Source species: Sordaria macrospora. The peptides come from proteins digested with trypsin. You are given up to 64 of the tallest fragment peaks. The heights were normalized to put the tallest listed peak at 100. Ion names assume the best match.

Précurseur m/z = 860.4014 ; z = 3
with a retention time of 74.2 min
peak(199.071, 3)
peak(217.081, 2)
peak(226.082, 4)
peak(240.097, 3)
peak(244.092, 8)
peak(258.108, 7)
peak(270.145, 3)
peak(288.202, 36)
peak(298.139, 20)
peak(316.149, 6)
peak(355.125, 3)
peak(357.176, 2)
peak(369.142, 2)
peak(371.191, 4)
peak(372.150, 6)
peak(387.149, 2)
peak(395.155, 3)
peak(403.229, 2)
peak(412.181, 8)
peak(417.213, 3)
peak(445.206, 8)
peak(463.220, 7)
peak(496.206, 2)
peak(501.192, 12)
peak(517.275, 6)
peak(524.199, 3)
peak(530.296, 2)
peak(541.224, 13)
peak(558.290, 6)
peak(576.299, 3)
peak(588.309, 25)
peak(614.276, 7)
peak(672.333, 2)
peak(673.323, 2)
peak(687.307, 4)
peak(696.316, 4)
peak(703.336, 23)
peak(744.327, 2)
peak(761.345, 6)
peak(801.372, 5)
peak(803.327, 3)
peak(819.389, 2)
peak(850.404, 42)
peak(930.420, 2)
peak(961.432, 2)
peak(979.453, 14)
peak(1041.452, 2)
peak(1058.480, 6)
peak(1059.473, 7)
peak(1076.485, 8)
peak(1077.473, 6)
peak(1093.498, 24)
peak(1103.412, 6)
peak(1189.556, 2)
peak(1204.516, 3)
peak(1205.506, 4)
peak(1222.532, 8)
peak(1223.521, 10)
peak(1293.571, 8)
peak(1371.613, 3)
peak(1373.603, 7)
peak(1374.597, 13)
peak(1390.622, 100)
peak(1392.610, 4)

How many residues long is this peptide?
Residues: 22.

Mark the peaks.
199.071 b2-18
217.081 b2
226.082 internal NE-18
240.097 internal EQ-18
244.092 internal NE
258.108 internal EQ
288.202 y2
298.139 b3-18
316.149 b3
357.176 internal INE
369.142 internal EQE-18
371.191 internal QEI
372.150 internal NEQ
387.149 internal EQE
403.229 y3
412.181 internal PAEN
445.206 b4-18
463.220 b4
501.192 internal NEQE
517.275 y4
541.224 internal PAENE
558.290 b5-18
576.299 b5
588.309 y5
672.333 b6-18
673.323 b6-17
687.307 y12-17(2+)
703.336 y6
801.372 b7-18
819.389 b7
850.404 y7
930.420 b8-17
961.432 y8-18
979.453 y8
1058.480 b9-18
1059.473 b9-17
1076.485 b9
1093.498 y9
1189.556 b10
1204.516 y10-18
1205.506 y10-17
1222.532 y10
1293.571 y11
1373.603 y12-17
1390.622 y12

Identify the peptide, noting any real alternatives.
ESVFINEQEIPAENEFDANDLR (confidence 99%)

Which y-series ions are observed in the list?
y2, y3, y4, y5, y6, y7, y8, y9, y10, y11 and y12.